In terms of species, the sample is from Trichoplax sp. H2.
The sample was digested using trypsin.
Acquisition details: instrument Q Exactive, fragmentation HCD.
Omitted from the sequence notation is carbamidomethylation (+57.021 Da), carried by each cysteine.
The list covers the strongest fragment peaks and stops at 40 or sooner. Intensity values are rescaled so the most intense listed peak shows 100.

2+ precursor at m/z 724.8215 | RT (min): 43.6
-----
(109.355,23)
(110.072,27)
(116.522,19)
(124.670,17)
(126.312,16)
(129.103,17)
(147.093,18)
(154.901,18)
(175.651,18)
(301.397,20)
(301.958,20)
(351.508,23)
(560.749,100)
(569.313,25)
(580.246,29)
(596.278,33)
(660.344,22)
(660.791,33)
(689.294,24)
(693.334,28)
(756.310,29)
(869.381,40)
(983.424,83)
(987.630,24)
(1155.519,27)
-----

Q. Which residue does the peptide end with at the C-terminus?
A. It is arginine (R).

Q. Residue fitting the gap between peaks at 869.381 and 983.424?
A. With a residue mass of 114.043, asparagine (N) matches the gap of 114.043.

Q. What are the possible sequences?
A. AGAEHNICNSGYR (0.99)

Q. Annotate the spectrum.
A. 560.749 -> y9 2+; 983.424 -> y8; 869.381 -> y7; 660.791 -> y11 2+; 596.278 -> y5; 756.310 -> y6; 580.246 -> b6; 693.334 -> b7; 110.072 -> H immonium; 689.294 -> y12 2+

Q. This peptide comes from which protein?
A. Sarcosine dehydrogenase, mitochondrial (TRIADDRAFT_53512, B3RPF1, Trichoplax adhaerens), residues 818 to 830.

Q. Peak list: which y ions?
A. y5, y6, y7, y8, y9, y11 and y12.

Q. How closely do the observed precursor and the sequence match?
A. m/z (calc) = 724.8204; error = +1.5 ppm.

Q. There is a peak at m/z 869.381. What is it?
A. mz=869.381; ion=y7; description=the last 7 residues (ICNSGYR), charge 1+